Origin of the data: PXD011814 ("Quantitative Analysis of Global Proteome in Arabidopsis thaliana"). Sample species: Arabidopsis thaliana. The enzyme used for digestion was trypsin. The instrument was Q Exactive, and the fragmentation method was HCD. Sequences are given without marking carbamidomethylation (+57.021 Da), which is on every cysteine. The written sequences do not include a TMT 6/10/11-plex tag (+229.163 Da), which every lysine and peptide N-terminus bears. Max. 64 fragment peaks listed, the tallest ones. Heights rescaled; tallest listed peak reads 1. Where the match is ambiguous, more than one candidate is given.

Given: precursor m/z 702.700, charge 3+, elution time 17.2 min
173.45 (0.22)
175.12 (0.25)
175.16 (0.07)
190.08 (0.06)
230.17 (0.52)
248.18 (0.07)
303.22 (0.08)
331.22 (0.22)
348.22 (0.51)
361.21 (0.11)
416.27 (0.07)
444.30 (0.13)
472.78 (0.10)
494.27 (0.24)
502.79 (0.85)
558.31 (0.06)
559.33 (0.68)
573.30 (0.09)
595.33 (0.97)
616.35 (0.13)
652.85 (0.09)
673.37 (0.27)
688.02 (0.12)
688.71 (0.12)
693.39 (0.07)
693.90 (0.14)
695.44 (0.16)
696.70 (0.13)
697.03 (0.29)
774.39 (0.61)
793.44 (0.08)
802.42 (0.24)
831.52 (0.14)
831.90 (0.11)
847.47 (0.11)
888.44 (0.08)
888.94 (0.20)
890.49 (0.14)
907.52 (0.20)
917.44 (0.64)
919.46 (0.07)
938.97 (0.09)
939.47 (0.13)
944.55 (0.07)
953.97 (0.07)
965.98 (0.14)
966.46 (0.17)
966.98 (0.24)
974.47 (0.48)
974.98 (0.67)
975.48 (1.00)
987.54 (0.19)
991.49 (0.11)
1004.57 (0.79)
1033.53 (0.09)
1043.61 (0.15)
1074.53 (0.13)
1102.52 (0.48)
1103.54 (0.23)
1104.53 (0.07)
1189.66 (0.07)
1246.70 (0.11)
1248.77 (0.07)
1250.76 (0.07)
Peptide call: TLDGGEDGQPPDKYR, very strong, 99%
Molecular formula: C85[13C]8H146N22[15N]2O31 | Intensity explained: 65% | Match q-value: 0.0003 | Measured neutral mass: 2105.078 Da | Order not shown by the fragments: P11-D12, K13-Y14
Identified fragments: y1 (175.12), tag ion (230.17), a1 (303.22), b1 (331.22), y3²⁺ (348.22), b2 (444.30), y6-NH3²⁺ (494.27), y6²⁺ (502.79), y7-NH3²⁺ (558.31), b3 (559.33), y8²⁺ (595.33), b4 (616.35), y9²⁺ (652.85), b5 (673.37), y3 (695.44), parent-H2O³⁺ (696.70), parent-NH3³⁺ (697.03), y12²⁺ (774.39), y4-NH3 (793.44), b6 (802.42), y13²⁺ (831.90), y14²⁺ (888.44), y5-NH3 (890.49), y5 (907.52), b7 (917.44), b8 (974.47), y6-NH3 (987.54), y6 (1004.57), a9 (1074.53), b9 (1102.52), y8 (1189.66)